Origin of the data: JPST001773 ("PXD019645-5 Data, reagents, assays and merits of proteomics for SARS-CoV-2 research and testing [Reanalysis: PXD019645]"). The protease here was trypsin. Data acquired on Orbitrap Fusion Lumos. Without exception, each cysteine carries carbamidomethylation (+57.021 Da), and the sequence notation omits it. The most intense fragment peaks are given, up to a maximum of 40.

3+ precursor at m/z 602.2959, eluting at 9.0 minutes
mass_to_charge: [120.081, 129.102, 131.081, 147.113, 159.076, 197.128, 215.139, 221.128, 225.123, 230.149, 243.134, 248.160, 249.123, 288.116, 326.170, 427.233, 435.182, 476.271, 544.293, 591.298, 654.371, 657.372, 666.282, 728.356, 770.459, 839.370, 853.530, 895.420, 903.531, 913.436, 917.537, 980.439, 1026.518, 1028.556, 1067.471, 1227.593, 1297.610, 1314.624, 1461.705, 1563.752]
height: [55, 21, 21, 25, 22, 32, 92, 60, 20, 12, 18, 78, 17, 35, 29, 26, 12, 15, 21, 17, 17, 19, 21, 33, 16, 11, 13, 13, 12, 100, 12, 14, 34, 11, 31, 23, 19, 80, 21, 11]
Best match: ELTFSSNIGQHDLDTK, high, 99%
Calculated mass: 1803.8639 Da
Precursor neutral mass: 1803.866 Da
Order not shown by the fragments: E1-L2, S6-N7, G9-Q10, L13-D14
What each peak is:
mz,ion
913.44,y8+
215.14,a2+
1314.62,y12+
248.16,y2+
221.13,int(TF-CO)
120.08,immonium F
1026.52,y9+
728.36,y6+
326.17,b3-H2O+
147.11,y1+
1227.59,y11+
129.10,y1-H2O+
1461.71,y13+
225.12,b2-H2O+
1297.61,y12-NH3+
243.13,b2+
249.12,int(TF)
591.30,y5+
476.27,y4+
895.42,y8-H2O+
230.15,y2-H2O+